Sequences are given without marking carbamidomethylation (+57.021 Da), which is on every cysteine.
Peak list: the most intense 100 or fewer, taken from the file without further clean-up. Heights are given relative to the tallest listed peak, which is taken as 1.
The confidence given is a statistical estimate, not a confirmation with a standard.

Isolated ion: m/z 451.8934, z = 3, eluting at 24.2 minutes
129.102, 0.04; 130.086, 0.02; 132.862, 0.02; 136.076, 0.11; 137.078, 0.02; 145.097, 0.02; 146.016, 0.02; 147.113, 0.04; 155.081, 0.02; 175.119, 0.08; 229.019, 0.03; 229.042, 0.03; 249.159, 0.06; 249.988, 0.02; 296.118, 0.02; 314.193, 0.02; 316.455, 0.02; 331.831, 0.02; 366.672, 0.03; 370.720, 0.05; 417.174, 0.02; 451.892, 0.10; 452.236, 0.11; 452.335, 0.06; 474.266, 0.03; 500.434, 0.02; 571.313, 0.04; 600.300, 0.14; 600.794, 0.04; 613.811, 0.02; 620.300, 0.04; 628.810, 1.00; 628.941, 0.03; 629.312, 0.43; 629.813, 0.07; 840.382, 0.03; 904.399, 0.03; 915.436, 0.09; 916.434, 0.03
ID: PGGARPCSPGLER (prob. 99%)
PTMs: only the fixed ones
Molecular formula: C55H92N20O18S
Calculated monoisotopic mass: 1352.6619 Da
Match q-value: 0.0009
Order not shown by the fragments: G3-R5, P6-P9, G10-E12
Peak assignments: 155.081 (b2); 175.119 (y1); 451.892 (precursor(3+)); 474.266 (y4); 600.300 (y11(2+)); 620.300 (y12-NH3(2+)); 628.810 (y12(2+)); 629.312 (y12(2+) isotope); 629.813 (y12(2+) 2nd isotope); 915.436 (y8); 916.434 (y8 isotope)

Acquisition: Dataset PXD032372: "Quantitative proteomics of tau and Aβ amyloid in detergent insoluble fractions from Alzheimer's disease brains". Sample: Homo sapiens. The sample: material: frontal cortex; clinical group: Alzheimer's disease. Proteolytic enzyme: trypsin. Precursors were fragmented using HCD; instrument: Orbitrap Eclipse.